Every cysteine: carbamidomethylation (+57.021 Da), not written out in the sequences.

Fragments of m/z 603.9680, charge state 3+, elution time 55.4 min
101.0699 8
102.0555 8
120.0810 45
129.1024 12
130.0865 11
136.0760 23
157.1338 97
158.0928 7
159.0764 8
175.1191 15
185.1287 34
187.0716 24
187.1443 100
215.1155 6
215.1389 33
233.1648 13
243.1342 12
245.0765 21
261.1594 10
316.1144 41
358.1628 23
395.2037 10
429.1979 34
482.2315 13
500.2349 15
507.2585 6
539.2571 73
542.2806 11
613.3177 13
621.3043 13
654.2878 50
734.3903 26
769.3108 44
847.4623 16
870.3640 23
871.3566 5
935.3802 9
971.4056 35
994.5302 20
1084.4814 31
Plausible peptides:
  AIADELIITTDDGSYGR | 99%
Modifications: none | Molecular formula: C77H124N20O30 | Theoretical neutral mass: 1808.8792 Da | Precursor mass error: +1.6 ppm | Matched intensity: 79% | From protein: Ferredoxin-NADP(+) reductase subunit alpha (TPE_1107, S5ZZD5) | Neutral mass: 1808.882 Da | Order taken from the database: A1-I2, A3-E5, Y15-G16
What each peak is:
y1: 175.1191
y3: 395.2037
y4: 482.2315
y5: 539.2571
y6: 654.2878
y7: 769.3108
y8: 870.3640
y9: 971.4056
y10: 1084.4814
b2: 185.1287
b5: 500.2349
b6: 613.3177
y1-NH3: 158.0928
y2-NH3: 215.1155
a2: 157.1338
internal-AD-CO: 159.0764
internal-AD: 187.0716
internal-IT-CO: 187.1443
internal-IT: 215.1389
internal-EL: 243.1342
internal-DE: 245.0765
internal-ADE: 316.1144
internal-DEL: 358.1628
internal-IADE: 429.1979
imm(E): 102.0555
imm(Y): 136.0760

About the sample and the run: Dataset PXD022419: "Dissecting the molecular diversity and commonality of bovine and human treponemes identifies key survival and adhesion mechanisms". Sample conditions: organism: Treponema pedis; material: cell pellet. Digestion was done with trypsin. Data acquired on Q Exactive.